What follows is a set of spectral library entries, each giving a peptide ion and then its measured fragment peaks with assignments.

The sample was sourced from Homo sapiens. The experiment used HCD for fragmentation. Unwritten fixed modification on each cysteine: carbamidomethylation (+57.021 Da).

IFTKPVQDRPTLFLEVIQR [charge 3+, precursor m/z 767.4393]
110.071 2
120.081 16 imm F
129.102 35
136.075 2
143.117 3
147.112 1
169.133 3 internal-PV-CO
171.112 2
175.118 7 y1
185.128 2
196.107 2
197.127 2 internal-PV
199.179 2
212.139 9 internal-TK-H2O
230.149 19 internal-TK
233.164 23 a2
243.133 1 internal-LE
249.122 5 internal-FT
261.159 13 b2
274.212 1
286.149 3 y2-NH3
303.176 2 y2
359.207 4
362.206 4 b3
416.260 3 y3
440.212 2 internal-PVQD
451.216 2
472.288 2 b4-H2O
515.329 11 y4
596.313 5 internal-PVQDR
644.370 5 y5
647.038 2 y16+++
647.378 3 y16+++ isotope
648.852 2
649.352 3
686.406 19 y11++
699.390 1
756.354 2
757.463 3
758.453 2
761.771 2 prec-NH3+++
807.951 4 y13++
808.450 4 y13++ isotope
857.481 4 y14++
884.497 1 b15-H2O++
897.011 1 y15-H2O++
897.498 6 y15-NH3++
904.529 4 y7
905.519 2
906.009 100 y15++
961.532 2
970.056 8 y16++
975.511 2
976.508 3
1012.076 2 y17-NH3++
1020.582 23 y17++
1021.080 32 y17++ isotope
1054.559 2
1094.108 2 y18++
1094.614 4 y18++ isotope
1215.706 10 y10
1296.687 4
1395.756 2
1636.890 2
Probability correct: 99%